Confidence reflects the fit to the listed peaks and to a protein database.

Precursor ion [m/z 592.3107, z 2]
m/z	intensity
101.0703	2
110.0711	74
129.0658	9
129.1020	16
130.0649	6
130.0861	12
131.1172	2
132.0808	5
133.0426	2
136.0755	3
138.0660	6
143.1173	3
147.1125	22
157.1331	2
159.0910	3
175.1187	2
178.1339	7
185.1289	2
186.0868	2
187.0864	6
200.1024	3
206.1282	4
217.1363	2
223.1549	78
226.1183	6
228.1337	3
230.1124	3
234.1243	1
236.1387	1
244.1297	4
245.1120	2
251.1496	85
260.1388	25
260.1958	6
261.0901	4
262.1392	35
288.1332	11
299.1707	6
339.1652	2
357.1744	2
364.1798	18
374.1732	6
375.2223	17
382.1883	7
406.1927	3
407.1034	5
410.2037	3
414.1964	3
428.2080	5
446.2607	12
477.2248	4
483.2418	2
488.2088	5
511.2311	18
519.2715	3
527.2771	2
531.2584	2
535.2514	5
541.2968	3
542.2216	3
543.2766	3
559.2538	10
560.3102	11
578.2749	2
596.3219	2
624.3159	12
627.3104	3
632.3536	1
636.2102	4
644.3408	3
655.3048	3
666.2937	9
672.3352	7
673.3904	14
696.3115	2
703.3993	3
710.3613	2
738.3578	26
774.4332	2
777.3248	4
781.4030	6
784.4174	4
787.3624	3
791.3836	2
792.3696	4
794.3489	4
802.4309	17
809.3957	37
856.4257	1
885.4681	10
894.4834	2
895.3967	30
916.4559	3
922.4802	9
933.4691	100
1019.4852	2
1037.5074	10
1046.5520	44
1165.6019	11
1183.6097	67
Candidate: HLMELNALDK (very strong)
Share of listed intensity explained: 73% | Bond coverage: 9 of 9 | Precursor neutral mass: 1182.607 Da
Peak assignments:
ion	m/z
imm H	110.0711
y1-H2O	129.1020
y1-NH3	130.0861
y1	147.1125
int. AL-CO	157.1331
int. AL	185.1289
int. NA	186.0868
a2	223.1549
int. LN	228.1337
y2-H2O	244.1297
y2-NH3	245.1120
b2	251.1496
int. ME	261.0901
y2	262.1392
int. LNA	299.1707
int. ELN-H2O	339.1652
int. ELN	357.1744
b3-H2O	364.1798
int. LME	374.1732
y3	375.2223
b3	382.1883
int. NALD	414.1964
y4	446.2607
b4	511.2311
y5-NH3	543.2766
a5	596.3219
b5	624.3159
y6	673.3904
a6	710.3613
b6	738.3578
a7	781.4030
y7-H2O	784.4174
b7-H2O	791.3836
b7-NH3	792.3696
y7	802.4309
b7	809.3957
a8	894.4834
b8	922.4802
y8	933.4691
b9	1037.5074
y9	1046.5520
precursor	1183.6097

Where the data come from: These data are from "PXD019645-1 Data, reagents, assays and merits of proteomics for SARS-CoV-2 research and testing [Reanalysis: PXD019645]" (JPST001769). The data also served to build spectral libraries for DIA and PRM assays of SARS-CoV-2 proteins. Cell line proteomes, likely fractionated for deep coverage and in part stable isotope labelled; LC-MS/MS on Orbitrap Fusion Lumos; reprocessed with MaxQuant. Peptides were generated by digestion with trypsin. Mass spectrometer: Orbitrap Fusion Lumos.